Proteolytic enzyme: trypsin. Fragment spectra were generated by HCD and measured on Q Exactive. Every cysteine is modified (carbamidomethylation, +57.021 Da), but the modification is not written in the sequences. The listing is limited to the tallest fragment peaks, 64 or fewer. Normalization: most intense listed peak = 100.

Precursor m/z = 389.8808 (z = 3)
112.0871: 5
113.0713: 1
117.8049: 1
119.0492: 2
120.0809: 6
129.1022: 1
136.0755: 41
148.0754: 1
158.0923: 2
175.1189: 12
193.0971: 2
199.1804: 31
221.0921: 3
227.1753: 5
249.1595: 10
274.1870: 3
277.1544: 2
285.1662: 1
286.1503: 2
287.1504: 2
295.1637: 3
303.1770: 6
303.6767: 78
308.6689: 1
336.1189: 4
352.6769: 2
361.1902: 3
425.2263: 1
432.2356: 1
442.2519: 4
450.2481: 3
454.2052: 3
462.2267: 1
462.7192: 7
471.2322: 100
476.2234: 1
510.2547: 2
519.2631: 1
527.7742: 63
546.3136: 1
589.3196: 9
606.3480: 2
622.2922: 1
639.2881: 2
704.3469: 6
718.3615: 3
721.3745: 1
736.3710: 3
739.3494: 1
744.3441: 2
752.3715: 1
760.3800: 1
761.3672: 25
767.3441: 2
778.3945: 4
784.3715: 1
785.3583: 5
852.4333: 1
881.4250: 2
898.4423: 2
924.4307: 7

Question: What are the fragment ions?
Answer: 175.1189: y1 +R; 303.1770: y2 +Q; 606.3480: y4 +FR; 303.6767: y4^2; 721.3745: y5 +D; 361.1902: y5^2; 778.3945: y6 +G; 471.2322: y7^2 +Y; 527.7742: y8^2 +L; 227.1753: b2 +IL; 158.0923: y1-NH3; 285.1662: y2-H2O; 286.1503: y2-NH3; 442.2519: y3-NH3; 589.3196: y4-NH3; 295.1637: y4-NH3^2; 704.3469: y5-NH3; 352.6769: y5-NH3^2; 760.3800: y6-H2O; 761.3672: y6-NH3; 924.4307: y7-NH3; 462.2267: y7-H2O^2; 462.7192: y7-NH3^2; 519.2631: y8-NH3^2; 199.1804: a2; 193.0971: YG-CO internal; 221.0921: YG internal; 249.1595: LY-CO internal; 277.1544: LY internal; 336.1189: YGD internal; 432.2356: FRQ internal; 476.2234: GDFR internal; 112.0871: Imm-R-NH3; 120.0809: Imm-F; 136.0755: Imm-Y

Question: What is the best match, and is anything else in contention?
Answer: ILYGDFRQR
Confidence in the match: secure

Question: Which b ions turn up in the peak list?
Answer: b2.

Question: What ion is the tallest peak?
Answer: m/z 471.2322 = y7^2; the last 7 residues (YGDFRQR), charge 2+.

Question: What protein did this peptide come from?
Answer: Myosin-6 (MYH6, P13533), residues 715 to 723 (not unique: other genes encoding it, 1).